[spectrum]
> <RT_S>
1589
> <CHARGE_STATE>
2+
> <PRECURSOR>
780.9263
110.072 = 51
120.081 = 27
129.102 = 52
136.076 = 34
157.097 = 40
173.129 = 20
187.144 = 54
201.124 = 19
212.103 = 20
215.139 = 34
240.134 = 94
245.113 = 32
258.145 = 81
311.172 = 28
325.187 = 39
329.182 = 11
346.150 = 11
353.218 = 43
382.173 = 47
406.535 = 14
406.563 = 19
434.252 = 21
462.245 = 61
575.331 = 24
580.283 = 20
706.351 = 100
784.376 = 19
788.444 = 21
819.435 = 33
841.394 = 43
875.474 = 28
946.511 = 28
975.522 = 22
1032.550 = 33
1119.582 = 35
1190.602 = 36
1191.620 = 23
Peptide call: GVTIASGGVLPNIHPE
Reliability: firm, 99%
Calculated mass: 1559.8308 Da
Precursor mass error: +4.7 ppm
Matched intensity: 70%
Bonds covered: 9 of 15
From protein: Core histone macro-H2A.1 (MACROH2A1, O75367)
Measured neutral mass: 1559.838 Da
Explained peaks: imm(H) = 110.072 | a2 = 129.102 | b2 = 157.097 | internal VT-CO = 173.129 | internal TI-CO = 187.144 | internal VT = 201.124 | internal PN = 212.103 | internal TI = 215.139 | b3-H2O = 240.134 | y2 = 245.113 | b3 = 258.145 | internal LPN = 325.187 | internal IASG = 329.182 | b4-H2O = 353.218 | y3 = 382.173 | internal PNIH = 462.245 | y6 = 706.351 | y7 = 819.435 | y9 = 975.522 | y10 = 1032.550 | y11 = 1119.582

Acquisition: Source species: Homo sapiens. Sample details: material: neutrophil extracellular trap proteins (nuclease-released); treatment: PMA (phorbol 12-myristate 13-acetate); dose: 50 nM; time: 4 h stimulation; medium: RPMI 1640 with 2% human AB serum. Proteins were cut into peptides with trypsin. Mass spectrometer used: Q Exactive.